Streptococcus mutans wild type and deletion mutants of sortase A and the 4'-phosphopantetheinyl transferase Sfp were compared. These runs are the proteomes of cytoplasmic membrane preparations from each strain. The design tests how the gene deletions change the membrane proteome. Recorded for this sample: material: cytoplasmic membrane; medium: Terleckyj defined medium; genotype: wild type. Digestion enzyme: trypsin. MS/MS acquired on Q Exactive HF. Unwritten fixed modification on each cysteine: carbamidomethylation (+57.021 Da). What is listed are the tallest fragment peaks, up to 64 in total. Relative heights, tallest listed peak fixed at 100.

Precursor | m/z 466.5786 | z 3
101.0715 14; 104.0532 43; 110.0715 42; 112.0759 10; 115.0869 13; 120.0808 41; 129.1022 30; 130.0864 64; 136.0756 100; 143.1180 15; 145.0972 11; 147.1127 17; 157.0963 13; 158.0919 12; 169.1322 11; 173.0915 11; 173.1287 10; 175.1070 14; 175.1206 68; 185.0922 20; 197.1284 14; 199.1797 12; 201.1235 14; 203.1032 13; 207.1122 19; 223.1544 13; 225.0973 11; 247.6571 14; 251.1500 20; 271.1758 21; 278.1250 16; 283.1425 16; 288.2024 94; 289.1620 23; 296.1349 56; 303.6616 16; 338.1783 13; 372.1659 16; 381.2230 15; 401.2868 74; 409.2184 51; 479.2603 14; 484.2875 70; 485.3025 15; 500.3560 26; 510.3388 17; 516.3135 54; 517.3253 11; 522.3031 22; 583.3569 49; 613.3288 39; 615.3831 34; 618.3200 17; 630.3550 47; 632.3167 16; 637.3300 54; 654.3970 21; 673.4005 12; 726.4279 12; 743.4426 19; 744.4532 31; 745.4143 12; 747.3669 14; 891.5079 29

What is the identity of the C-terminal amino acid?
That is arginine (R).

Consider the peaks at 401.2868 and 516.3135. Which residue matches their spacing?
The step is 115.0267; aspartate (D) has residue mass 115.0269 and matches it.

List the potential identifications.
ASHLIDMNDIIR (confident)

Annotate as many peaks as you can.
- y1 +R, 175.1206
- y2 +I, 288.2024
- y3 +I, 401.2868
- y4 +D, 516.3135
- y5 +N, 630.3550
- b3 +ASH, 296.1349
- b4 +L, 409.2184
- b5 +I, 522.3031
- b6 +D, 637.3300
- y1-NH3, 158.0919
- y2-NH3, 271.1758
- y5-NH3, 613.3288
- b3-H2O, 278.1250
- a4, 381.2230
- internal-HLID, 479.2603
- imm(M), 104.0532
- imm(H), 110.0715

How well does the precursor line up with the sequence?
The error is +0.5 ppm relative to the theoretical m/z of 466.5784.

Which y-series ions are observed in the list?
y1, y2, y3, y4 and y5.

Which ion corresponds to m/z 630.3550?
Ion: y5. m/z: 630.3550. Corresponds to the last 5 residues (NDIIR), charge 1+.

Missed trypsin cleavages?
It has none.